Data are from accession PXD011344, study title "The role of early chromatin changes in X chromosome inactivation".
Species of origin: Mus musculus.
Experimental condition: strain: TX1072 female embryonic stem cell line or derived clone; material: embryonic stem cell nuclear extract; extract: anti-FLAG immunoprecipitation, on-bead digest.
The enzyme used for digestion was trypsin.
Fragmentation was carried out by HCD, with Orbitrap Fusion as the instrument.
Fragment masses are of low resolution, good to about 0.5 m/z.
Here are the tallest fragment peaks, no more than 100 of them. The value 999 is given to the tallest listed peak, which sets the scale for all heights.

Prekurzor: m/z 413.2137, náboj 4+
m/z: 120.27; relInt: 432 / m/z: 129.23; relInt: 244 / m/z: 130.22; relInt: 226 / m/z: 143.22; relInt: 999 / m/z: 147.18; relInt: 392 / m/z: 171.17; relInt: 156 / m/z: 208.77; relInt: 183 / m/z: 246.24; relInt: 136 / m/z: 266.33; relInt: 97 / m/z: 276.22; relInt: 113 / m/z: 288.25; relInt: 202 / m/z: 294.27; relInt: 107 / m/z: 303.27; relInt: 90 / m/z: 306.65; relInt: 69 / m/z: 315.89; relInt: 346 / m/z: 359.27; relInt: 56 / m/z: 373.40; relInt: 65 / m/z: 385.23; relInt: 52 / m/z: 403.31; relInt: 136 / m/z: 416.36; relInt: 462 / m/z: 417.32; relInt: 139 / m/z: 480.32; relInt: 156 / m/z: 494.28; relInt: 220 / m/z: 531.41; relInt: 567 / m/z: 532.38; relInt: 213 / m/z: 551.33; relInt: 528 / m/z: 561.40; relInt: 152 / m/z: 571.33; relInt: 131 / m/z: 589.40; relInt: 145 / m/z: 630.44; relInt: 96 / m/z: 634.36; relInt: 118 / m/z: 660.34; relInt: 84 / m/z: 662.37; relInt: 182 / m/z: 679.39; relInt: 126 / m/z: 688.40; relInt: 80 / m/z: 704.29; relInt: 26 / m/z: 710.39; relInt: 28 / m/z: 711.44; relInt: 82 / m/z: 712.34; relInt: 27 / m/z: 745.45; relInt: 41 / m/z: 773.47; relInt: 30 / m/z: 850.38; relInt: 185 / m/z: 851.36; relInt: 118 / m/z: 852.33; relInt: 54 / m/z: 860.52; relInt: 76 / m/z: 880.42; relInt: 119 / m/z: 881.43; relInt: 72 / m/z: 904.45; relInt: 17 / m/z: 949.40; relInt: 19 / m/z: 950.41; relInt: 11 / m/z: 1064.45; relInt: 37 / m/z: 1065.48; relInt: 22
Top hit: KFEEEELDDVLRK - very likely
Precursor mass error: -3.1 ppm
Intensity explained: 33%
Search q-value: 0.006
Neutral mass: 1648.826 Da
Assigned peaks: 416.36 [y(3)]; 120.27 [imm F]; 147.18 [y(1)]; 315.89 [y(5)++]; 129.23 [y(1)-H2O]; 494.28 [y(8)++]; 208.77 [y(3)++]; 417.32 [y(3) isotope]; 276.22 [b(2)]; 630.44 [y(5)]; 303.27 [y(2)]; 373.40 [y(6)++]; 745.45 [y(6)]